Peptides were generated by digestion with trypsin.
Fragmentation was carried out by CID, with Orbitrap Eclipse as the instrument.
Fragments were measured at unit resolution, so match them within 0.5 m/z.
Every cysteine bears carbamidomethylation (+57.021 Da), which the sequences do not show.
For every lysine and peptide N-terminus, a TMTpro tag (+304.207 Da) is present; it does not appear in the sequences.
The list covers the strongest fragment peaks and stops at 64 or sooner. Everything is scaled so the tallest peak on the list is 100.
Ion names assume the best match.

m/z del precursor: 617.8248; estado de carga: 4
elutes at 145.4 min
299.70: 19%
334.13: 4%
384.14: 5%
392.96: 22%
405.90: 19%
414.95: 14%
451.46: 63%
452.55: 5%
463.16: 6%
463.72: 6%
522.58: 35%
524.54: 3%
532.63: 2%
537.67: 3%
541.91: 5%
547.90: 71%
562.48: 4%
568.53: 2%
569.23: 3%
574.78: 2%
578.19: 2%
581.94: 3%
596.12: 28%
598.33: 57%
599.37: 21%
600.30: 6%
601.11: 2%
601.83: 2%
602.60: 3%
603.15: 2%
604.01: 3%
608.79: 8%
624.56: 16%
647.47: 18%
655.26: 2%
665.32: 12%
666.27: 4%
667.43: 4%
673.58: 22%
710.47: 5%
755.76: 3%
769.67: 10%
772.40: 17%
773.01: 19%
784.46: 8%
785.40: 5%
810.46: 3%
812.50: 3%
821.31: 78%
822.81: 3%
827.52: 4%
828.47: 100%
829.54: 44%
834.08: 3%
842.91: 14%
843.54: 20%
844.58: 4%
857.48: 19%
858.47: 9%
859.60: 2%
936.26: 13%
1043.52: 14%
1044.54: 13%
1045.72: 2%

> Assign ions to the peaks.
451.46 is y_1 +K | 598.33 is y_2 +F | 299.70 is y_2++ | 784.46 is y_3 +W | 392.96 is y_3++ | 772.40 is y_9++ | 821.31 is y_10++ +P | 578.19 is b_3 +SDA | 665.32 is b_4 +S | 828.47 is b_5 +Y | 414.95 is b_5++ | 769.67 is b_11++ | 842.91 is b_12++ +F | 936.26 is b_13++ +W | 647.47 is b_4-H2O | 810.46 is b_5-H2O | 452.55 is y_1 iso1 | 599.37 is y_2 iso1 | 666.27 is b_4 iso1 | 785.40 is y_3 iso1 | 829.54 is b_5 iso1

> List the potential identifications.
SDASYPPITDWFWFK
P(correct): 0.99

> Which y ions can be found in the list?
y1, y2, y3, y9 and y10.